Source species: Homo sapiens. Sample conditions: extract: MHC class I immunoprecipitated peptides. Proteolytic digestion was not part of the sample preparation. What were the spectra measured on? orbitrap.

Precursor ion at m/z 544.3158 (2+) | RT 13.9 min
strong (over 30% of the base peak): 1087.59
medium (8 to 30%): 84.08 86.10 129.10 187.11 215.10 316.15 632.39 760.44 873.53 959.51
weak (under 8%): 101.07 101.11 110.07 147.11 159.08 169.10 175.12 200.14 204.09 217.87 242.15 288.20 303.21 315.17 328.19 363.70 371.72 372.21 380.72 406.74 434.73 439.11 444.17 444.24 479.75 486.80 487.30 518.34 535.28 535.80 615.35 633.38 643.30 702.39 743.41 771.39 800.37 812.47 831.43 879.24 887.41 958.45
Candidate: DVIQNSKRK
How sure: 99%
Modified residues: none
Elemental formula: C45H82N16O15
Bond coverage: 7 of 8
Residues whose order the peaks leave open: S6-K7
Peaks accounted for:
84.08 immonium K-NH3
86.10 immonium L/I
101.07 immonium Q
101.11 immonium K
129.10 y1-H2O
147.11 y1
187.11 a2
215.10 b2
303.21 y2
328.19 b3
371.72 y6-H2O++
372.21 y6-NH3++
380.72 y6++
486.80 y8++
518.34 y4
535.80 precursor-NH3++
615.35 y5-NH3
632.39 y5
743.41 y6-NH3
760.44 y6
873.53 y7